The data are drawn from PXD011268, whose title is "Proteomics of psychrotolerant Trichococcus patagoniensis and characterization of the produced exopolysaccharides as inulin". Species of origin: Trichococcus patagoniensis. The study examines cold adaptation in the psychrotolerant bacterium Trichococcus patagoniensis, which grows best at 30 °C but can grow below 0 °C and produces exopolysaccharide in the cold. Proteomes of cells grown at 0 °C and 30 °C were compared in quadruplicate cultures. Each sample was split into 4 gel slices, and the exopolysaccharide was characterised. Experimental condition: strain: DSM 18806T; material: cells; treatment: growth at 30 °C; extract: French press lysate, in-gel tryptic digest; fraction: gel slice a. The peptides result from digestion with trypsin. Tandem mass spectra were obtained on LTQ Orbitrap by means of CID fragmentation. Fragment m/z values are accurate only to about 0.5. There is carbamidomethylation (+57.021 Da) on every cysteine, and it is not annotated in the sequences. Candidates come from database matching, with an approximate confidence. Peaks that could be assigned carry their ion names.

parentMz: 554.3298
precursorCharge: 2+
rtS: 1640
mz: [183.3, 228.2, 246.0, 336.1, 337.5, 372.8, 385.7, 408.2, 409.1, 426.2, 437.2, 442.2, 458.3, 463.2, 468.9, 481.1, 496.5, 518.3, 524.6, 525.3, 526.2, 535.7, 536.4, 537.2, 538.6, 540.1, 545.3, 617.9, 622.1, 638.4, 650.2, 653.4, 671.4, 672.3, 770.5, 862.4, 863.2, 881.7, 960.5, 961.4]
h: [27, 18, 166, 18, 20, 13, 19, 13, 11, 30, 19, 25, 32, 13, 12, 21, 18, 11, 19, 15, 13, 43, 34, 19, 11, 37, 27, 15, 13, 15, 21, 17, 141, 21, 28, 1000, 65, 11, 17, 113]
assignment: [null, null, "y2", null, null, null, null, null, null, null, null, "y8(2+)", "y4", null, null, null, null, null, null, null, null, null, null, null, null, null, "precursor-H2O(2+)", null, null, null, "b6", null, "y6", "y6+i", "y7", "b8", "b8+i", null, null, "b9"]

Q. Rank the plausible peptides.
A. (-17.03)-QILVGRPDVK
Match confidence: 99%

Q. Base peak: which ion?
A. The ion b8 gives the peak at m/z 862.4; it corresponds to the first 8 residues (QILVGRPD), charge 1+.